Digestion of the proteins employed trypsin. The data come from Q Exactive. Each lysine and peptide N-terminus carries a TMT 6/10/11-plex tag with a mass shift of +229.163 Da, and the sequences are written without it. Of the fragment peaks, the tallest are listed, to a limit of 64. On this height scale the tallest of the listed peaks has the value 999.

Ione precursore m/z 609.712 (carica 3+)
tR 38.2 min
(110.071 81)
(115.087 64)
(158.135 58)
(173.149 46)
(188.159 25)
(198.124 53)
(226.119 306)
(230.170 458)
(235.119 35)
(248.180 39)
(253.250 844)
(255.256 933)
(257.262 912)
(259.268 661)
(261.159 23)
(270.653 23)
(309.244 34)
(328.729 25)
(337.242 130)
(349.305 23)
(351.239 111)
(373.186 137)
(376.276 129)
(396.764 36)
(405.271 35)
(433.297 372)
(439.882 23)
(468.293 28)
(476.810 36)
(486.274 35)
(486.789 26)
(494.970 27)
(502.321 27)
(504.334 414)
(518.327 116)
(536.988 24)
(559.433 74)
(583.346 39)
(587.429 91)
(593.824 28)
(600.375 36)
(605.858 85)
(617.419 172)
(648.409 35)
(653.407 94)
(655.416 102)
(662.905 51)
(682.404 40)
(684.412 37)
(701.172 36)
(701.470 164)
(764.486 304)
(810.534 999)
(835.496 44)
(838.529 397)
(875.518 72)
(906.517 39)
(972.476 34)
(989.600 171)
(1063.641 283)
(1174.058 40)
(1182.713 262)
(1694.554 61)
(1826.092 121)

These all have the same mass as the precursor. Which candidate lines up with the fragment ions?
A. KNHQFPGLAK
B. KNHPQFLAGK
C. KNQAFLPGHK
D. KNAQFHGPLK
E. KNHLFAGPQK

It's B: KNHPQFLAGK. In terms of matched b and y ions, the counts are 8 for A, 13 for B, 4 for C, 4 for D and 7 for E.

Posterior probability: 99%
Peak identities: 110.071 is immonium H | 230.170 is intact tag | 351.239 is b2 2+ | 373.186 is internal PQF | 376.276 is y1 | 433.297 is y2 | 468.293 is b4 2+ | 486.274 is internal PQFL | 486.789 is y7-NH3 2+ | 504.334 is y3 | 559.433 is a1 | 587.429 is b1 | 605.858 is b6 2+ | 617.419 is y4 | 701.470 is b2 | 764.486 is y5 | 810.534 is a3 | 838.529 is b3 | 875.518 is y6-NH3 | 989.600 is y7 | 1063.641 is b5